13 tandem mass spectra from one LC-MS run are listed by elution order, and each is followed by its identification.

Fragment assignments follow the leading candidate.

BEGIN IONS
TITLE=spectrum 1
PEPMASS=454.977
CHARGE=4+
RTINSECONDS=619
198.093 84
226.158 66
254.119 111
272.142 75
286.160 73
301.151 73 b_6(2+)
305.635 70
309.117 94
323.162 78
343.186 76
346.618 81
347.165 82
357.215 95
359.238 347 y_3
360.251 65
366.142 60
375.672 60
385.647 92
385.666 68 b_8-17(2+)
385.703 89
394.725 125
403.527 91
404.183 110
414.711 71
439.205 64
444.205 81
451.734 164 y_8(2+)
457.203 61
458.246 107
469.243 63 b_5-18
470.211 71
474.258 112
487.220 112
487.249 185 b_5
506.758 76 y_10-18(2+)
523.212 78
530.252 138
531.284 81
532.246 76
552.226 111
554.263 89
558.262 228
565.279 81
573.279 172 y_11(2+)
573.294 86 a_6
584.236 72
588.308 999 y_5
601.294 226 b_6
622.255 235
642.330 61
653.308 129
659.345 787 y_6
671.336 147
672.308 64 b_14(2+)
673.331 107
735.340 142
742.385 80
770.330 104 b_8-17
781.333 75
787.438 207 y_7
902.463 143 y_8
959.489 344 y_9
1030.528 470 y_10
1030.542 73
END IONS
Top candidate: AKGETNADAGDKANDAIR (confident, 99%)

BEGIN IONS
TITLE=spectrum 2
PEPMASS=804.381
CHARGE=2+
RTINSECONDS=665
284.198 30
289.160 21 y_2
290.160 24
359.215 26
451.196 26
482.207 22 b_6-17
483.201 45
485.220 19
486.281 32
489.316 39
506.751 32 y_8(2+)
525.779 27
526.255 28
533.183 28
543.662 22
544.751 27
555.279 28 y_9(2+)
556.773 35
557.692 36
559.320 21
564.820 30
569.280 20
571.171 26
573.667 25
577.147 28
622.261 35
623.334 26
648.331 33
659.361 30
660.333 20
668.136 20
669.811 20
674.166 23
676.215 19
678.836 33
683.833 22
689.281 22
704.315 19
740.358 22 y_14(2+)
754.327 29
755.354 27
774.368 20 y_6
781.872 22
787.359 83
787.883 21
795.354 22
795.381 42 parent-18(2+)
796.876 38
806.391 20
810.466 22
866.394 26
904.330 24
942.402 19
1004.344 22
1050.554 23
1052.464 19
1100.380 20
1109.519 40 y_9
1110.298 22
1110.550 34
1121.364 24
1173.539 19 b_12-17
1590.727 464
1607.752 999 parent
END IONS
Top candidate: QGGANAPTHDQIENR (probable, 90%)

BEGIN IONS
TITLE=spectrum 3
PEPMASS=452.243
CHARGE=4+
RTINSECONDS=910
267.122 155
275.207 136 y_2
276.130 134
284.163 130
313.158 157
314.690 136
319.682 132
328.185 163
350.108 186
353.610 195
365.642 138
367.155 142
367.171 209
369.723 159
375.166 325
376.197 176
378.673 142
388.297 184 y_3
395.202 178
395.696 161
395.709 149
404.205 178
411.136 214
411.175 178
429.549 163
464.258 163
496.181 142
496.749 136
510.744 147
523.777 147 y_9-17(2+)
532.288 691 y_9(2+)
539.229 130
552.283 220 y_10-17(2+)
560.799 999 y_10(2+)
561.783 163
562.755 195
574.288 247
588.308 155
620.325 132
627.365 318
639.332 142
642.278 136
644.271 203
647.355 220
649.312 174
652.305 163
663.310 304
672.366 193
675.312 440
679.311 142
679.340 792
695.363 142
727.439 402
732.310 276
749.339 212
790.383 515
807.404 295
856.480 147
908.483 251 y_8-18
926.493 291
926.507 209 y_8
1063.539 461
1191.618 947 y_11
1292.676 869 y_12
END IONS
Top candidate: AIDTITAGHADSHQLKK (probable, 90%)

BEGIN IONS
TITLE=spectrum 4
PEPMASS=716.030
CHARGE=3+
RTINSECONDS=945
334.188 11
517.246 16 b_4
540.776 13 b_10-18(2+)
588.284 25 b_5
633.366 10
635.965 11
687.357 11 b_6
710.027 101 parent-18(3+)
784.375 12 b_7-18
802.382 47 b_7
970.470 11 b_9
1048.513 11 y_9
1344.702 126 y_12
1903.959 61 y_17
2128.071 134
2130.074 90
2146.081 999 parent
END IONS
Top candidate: EIHHAVDPAKSDDVLEKDK (probable, 90%)

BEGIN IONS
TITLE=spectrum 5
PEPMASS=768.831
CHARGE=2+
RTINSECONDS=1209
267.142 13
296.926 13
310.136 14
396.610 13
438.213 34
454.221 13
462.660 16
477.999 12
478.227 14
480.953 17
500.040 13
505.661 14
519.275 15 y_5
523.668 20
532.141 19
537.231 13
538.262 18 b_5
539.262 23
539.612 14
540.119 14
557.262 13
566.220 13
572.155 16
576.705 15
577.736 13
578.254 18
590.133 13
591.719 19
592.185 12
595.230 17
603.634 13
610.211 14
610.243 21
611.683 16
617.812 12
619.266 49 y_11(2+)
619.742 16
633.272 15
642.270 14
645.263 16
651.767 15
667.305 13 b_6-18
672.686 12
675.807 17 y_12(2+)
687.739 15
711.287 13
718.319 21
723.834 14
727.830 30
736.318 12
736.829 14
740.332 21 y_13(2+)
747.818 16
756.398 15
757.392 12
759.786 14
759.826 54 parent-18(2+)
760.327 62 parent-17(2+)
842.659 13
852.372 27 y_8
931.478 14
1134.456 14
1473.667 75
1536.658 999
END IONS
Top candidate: GEIHTM[Oxidation]SMDGGVMR (probable, 85%)

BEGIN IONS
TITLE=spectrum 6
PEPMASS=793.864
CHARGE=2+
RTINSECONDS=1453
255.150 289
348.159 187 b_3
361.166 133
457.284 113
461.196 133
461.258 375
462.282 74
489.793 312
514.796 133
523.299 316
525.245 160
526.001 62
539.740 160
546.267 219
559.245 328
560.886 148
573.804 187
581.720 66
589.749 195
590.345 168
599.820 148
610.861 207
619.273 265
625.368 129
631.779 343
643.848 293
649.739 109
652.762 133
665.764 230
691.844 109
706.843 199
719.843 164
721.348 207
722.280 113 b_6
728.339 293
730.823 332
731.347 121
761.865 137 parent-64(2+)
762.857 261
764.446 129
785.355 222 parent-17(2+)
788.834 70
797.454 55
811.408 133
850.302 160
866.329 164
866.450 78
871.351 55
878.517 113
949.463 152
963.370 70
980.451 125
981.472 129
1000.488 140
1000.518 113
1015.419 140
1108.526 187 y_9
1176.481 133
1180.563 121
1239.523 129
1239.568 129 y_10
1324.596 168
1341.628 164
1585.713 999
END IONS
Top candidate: M[Oxidation]VTMQDFEQAKDK (probable, 85%); MVTM[Oxidation]QDFEQAKDK (unlikely, 5%)

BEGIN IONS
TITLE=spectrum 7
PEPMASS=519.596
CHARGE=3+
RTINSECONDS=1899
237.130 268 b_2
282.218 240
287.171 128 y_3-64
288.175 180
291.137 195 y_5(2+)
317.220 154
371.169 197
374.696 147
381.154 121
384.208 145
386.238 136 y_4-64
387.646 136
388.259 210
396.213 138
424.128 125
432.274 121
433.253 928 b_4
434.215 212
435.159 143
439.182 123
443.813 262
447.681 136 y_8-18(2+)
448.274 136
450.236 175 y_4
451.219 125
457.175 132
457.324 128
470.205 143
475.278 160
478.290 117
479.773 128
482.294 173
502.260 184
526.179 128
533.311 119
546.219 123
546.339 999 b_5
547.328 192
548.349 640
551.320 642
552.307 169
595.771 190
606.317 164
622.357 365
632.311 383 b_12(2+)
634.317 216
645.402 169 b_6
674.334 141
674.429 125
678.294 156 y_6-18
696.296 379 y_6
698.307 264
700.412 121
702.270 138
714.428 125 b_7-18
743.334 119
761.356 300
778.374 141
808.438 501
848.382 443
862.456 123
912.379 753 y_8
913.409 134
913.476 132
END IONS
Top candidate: HVPVLVSEDMVGM[Oxidation]K (probable, 90%); HVPVLVSEDM[Oxidation]VGMK (unlikely, 10%)

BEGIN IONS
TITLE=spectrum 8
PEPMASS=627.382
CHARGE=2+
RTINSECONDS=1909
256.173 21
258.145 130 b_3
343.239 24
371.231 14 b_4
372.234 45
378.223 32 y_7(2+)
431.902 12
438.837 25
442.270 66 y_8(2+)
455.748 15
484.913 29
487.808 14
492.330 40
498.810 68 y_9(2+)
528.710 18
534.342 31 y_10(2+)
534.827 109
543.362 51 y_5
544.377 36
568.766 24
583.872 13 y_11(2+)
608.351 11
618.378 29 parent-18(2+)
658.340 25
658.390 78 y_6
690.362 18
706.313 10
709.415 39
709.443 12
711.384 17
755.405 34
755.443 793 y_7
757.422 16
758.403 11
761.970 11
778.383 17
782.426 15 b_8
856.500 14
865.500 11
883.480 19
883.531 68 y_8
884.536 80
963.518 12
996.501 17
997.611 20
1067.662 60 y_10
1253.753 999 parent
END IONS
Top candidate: SVALKPDAALLR (confident, 99%)

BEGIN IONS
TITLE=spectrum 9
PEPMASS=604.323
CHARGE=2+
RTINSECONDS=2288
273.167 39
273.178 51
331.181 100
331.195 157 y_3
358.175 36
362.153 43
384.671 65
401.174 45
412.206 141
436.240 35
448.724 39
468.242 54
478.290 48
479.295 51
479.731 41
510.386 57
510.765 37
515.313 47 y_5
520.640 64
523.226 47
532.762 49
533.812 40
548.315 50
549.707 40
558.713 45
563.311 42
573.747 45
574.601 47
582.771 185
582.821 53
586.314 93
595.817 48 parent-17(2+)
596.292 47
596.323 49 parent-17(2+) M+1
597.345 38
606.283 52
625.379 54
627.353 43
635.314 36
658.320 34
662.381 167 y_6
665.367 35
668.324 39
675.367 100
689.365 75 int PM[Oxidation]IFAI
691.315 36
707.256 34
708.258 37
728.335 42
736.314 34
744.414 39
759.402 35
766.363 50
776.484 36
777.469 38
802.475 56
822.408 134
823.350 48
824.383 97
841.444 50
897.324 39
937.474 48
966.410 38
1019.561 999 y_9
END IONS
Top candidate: STPM[Oxidation]IFAIPSK (probable, 90%)

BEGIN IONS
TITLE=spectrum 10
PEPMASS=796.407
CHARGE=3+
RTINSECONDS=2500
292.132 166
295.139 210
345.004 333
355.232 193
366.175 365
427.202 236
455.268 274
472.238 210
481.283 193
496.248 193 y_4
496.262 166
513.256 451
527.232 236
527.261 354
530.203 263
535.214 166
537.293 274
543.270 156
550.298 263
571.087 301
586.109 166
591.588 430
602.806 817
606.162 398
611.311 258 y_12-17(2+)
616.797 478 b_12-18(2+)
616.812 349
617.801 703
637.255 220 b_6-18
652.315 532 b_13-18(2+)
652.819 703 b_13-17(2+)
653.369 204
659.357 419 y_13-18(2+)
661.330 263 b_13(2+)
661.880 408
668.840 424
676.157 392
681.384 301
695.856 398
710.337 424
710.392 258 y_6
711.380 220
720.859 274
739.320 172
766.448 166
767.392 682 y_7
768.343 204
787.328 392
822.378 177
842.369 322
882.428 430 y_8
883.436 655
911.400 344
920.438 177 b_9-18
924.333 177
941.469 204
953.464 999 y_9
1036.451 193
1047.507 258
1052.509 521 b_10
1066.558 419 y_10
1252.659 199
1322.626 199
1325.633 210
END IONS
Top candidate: [Gln->pyro-Glu]-QGKEDNVLANPTALADGTLSAYR (probable, 90%)

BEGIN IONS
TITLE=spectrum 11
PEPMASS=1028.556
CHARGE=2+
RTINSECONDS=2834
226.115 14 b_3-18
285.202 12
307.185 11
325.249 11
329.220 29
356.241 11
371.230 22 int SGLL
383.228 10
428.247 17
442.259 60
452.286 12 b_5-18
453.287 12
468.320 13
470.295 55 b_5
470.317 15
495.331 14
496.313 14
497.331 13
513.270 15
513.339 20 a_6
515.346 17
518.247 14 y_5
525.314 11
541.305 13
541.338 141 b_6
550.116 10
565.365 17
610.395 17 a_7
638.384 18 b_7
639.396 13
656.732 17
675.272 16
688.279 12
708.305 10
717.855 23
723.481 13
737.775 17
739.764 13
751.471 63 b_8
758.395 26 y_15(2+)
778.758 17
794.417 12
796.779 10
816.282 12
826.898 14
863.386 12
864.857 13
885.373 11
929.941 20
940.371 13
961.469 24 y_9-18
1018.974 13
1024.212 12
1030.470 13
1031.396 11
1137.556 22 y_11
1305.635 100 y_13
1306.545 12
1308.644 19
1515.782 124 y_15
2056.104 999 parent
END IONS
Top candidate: VSGLLAPIPAASNFTVDGQAK (probable, 90%)

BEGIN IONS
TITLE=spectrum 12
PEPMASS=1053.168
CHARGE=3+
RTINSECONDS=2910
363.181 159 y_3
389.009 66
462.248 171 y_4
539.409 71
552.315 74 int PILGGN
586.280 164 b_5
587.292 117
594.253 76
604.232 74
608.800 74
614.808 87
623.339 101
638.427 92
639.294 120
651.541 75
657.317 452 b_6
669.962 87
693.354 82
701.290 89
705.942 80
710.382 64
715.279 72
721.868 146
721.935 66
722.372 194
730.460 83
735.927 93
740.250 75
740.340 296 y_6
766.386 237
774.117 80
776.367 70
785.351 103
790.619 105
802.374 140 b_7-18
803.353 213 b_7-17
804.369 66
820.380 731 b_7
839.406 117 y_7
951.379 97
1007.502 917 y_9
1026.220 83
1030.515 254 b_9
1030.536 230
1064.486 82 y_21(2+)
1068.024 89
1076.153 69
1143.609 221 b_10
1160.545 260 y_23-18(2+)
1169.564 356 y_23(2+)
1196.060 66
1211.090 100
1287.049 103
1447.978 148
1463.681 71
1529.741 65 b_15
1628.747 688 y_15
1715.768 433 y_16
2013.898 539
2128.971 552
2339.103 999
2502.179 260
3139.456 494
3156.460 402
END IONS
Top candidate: NLTQEAYPILGGNASP[Oxidation]SNSGYPAVYDVMGR (probable, 90%)

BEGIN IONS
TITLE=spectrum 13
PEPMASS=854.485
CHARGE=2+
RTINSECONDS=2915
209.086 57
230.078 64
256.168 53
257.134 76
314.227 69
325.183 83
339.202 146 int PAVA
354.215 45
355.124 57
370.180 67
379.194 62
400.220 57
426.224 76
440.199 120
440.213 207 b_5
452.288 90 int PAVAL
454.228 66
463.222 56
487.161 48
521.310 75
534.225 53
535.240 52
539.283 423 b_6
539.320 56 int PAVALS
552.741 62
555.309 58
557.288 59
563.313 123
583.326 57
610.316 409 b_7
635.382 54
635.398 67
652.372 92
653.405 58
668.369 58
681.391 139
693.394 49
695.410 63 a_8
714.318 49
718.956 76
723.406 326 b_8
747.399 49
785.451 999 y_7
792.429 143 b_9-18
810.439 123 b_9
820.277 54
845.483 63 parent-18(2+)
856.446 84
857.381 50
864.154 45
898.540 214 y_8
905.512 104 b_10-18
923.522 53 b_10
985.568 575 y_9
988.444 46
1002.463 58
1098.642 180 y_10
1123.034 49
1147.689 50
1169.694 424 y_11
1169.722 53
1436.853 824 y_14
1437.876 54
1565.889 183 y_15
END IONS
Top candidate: AAEPAVALSIPLTVEAR (confident, 99%)

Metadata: The analysed material came from Caulobacter vibrioides NA1000. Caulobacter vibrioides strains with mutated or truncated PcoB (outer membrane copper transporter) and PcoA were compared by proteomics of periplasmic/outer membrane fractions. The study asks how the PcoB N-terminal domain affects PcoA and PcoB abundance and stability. Experimental condition: strain: NA1000; medium: PYE. The peptides come from proteins digested with trypsin. Instrument = timsTOF Pro.